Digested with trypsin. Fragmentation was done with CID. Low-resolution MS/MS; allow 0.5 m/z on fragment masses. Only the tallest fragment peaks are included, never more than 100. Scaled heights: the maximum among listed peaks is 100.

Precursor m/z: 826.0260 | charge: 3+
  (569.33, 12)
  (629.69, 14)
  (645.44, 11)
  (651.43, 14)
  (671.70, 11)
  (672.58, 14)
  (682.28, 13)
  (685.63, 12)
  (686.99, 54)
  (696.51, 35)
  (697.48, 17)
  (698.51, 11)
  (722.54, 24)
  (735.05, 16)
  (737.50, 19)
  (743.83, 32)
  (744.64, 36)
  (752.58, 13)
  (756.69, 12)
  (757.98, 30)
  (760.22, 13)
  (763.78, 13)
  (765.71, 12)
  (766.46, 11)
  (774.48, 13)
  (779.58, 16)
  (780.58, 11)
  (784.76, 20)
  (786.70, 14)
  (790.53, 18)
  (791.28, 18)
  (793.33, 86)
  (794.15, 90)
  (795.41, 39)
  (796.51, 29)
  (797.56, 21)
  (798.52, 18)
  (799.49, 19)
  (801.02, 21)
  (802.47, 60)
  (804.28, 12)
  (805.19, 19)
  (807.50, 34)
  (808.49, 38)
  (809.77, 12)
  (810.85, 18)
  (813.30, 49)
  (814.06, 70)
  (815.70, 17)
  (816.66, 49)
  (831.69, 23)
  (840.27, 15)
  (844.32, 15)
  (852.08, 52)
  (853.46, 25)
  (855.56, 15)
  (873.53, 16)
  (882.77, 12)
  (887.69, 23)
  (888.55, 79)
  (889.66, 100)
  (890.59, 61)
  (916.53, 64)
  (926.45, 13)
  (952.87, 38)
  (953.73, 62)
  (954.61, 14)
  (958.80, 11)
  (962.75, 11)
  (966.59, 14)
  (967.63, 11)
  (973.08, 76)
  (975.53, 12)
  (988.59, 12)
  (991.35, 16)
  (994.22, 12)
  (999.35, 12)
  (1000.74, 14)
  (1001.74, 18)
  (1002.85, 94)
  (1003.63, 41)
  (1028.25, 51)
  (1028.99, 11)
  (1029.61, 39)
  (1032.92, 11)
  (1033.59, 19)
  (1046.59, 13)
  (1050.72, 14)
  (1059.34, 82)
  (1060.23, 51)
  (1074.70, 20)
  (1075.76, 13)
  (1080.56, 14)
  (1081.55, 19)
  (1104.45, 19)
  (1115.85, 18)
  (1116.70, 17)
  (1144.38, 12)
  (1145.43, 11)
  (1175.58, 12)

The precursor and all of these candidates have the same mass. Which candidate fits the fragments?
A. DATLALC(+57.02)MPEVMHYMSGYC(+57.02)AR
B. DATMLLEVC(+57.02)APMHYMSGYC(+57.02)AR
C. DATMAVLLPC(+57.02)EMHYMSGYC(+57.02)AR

B: DATMLLEVC(+57.02)APMHYMSGYC(+57.02)AR.

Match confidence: 99%
Peaks accounted for:
ion	m/z
y4	569.33
b6	645.44
y11++ or y17+++	686.99
y12++	722.54
b7	774.48
y13++	802.47
y7	844.32
y14++	852.08
b8 or b15-H2O++	873.53
y15++	916.53
y16++	973.08
y17++	1029.61
b9	1033.59
b10	1104.45
y9	1144.38